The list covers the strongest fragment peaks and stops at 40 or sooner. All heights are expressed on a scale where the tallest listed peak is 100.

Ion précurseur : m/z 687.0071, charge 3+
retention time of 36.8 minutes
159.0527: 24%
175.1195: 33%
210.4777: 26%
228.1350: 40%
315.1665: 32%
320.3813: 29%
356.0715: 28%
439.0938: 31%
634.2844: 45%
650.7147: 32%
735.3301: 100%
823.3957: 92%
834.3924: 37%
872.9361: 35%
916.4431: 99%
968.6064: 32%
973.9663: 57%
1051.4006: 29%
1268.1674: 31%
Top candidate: INSVSGQSHTTLVTGAESDR
ID confidence: 0.90
PTMs: none
Chemical formula: C83H139N27O34
Matched intensity: 62%
Cleavages seen: 7 of 19
Precursor neutral mass: 2057.999 Da
Order not shown by the fragments: I1-N2, S5-L12, G15-D19
Matched peaks:
* 175.1195 = y1
* 228.1350 = b2
* 315.1665 = b3
* 634.2844 = y6
* 735.3301 = y7
* 823.3957 = y16²⁺
* 834.3924 = y8
* 872.9361 = y17²⁺
* 916.4431 = y18²⁺

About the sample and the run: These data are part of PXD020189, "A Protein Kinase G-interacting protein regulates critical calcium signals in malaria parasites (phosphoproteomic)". Sampled organism(s): Plasmodium berghei ANKA. Conditions of this sample: strain: ANKA. Digestion protease: trypsin. Spectrometer: Orbitrap Fusion Lumos.